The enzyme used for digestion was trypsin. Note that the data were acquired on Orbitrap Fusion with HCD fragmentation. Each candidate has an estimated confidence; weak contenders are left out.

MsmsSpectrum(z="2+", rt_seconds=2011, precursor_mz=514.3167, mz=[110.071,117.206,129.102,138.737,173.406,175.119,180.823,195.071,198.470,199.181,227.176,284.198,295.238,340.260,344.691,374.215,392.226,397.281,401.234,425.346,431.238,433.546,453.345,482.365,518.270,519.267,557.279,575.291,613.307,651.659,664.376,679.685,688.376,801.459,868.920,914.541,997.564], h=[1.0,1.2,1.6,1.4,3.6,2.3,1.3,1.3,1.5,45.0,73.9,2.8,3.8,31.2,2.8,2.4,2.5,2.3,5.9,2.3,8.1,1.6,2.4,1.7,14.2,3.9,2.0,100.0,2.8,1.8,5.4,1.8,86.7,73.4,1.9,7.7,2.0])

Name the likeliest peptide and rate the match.
#1 ILILGSGGAAR | 99%

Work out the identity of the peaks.
175.119  y1
374.215  y4
431.238  y5
518.270  y6
575.291  y7
688.376  y8
344.691  y8 2+
801.459  y9
401.234  y9 2+
914.541  y10
227.176  b2
340.260  b3
453.345  b4
557.279  y7-H2O
392.226  y9-H2O 2+
199.181  a2
425.346  a4
284.198  ILG internal
397.281  LILG internal

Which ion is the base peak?
The signal at m/z 575.291 is annotated y7: the last 7 residues (GSGGAAR), charge 1+.